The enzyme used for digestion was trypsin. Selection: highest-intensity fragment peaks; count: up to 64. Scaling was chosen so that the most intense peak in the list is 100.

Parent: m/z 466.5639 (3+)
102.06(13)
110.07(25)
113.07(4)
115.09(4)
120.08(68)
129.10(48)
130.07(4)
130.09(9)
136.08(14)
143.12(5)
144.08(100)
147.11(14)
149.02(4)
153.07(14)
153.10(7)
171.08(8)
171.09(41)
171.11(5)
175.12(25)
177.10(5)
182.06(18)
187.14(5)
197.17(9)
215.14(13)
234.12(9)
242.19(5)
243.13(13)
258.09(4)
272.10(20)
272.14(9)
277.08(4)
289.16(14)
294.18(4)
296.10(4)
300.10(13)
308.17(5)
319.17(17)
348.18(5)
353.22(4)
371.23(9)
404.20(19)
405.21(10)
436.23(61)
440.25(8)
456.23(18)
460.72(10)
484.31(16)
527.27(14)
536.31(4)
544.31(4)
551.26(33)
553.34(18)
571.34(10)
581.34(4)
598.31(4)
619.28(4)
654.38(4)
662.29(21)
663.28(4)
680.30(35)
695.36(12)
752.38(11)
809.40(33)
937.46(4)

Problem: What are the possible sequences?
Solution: KLELSM[Oxidation]EDFNR 0.99

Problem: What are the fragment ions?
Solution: E immonium at 102.06, F immonium at 120.08, y1+ at 175.12, b2+ at 242.19, y2-NH3+ at 272.14, y2+ at 289.16, b3-H2O+ at 353.22, b3+ at 371.23, y3+ at 436.23, b4+ at 484.31, y4+ at 551.26, b5-H2O+ at 553.34, b5+ at 571.34, b6-CH4SO+ at 654.38, y5-H2O+ at 662.29, y5-NH3+ at 663.28, y5+ at 680.30

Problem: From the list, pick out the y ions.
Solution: y1, y2, y3, y4 and y5.

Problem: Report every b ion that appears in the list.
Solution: b2, b3, b4 and b5.